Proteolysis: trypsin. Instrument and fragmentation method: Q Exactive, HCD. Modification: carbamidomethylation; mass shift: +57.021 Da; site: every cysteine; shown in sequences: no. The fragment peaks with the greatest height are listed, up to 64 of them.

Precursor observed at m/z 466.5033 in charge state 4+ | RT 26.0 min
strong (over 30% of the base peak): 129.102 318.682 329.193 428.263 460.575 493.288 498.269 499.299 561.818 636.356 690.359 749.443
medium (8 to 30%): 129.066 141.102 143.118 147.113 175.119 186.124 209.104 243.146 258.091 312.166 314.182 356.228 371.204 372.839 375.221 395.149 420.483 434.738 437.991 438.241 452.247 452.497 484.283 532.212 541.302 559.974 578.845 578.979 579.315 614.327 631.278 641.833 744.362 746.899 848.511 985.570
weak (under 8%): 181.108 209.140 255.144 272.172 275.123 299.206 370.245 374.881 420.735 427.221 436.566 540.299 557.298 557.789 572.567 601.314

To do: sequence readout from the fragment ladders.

For precursor m/z 466.5033 and charge 4+: neutral mass 1861.984 Da.

Start at 19.018 (water plus a proton) and follow the y series from the C-terminus:
y1 175.119: +156.101 = R
y2 272.172: +97.053 = P
y3 329.193: +57.021 = G
y4 428.263: +99.070 = V
y5 499.299: +71.036 = A
y6 636.356: +137.057 = H
y7 749.443: +113.087 = L/I
y8 848.511: +99.068 = V
y9 985.570: +137.059 = H
Delta (MH+ - last y): 877.42 = a gap that this step does not resolve

For the b series, read from the N-terminus and start from a proton (1.007):
b? 129.066: +128.059 = a mass that would fit Q, or A + G
b? 371.204: +242.138 = a mass that would fit E + L/I, or K + N
b? 484.283: +113.079 = L/I

Between the cleavages of b 484.283 and y 985.570, by the precursor mass: 394.15 = a gap that this step does not resolve

These steps get as far as <gap 128.059><gap 242.138>L<gap 394.15>HVLHAVGPR, leaving the gaps open. Leu and Ile weigh the same, so both are written L.

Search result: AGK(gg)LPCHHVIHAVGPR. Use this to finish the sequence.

Gap 128.059 -> AG (128.059)
Gap 242.138 -> K(gg) (242.138)
Gap 394.15 -> PC(cam)H (394.142)
Total: 1861.985 Da calculated, 1861.984 Da from the precursor.

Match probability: 99%
Fragment assignments:
- y1, 175.119
- y2, 272.172
- y3, 329.193
- y4, 428.263
- y5, 499.299
- y6, 636.356
- y6++, 318.682
- y7, 749.443
- y7++, 375.221
- y8, 848.511
- y9, 985.570
- y9++, 493.288
- y10++, 561.818
- y10+++, 374.881
- y11++, 641.833
- y12++, 690.359
- y12+++, 460.575
- y13++, 746.899
- y13+++, 498.269
- y14+++, 578.979
- b2, 129.066
- b3, 371.204
- b4, 484.283
- b9++, 557.789
- b10++, 614.327
- y2-NH3, 255.144
- y3-NH3, 312.166
- internal-HA-CO, 181.108
- internal-HA, 209.104
- internal-PC, 258.091
- internal-HH, 275.123
- internal-K(gg)L, 356.228
- internal-PCH, 395.149
- internal-PCHH, 532.212
- internal-PCHHV, 631.278
- internal-PCHHVI, 744.362
- y14+++ M+1, 579.315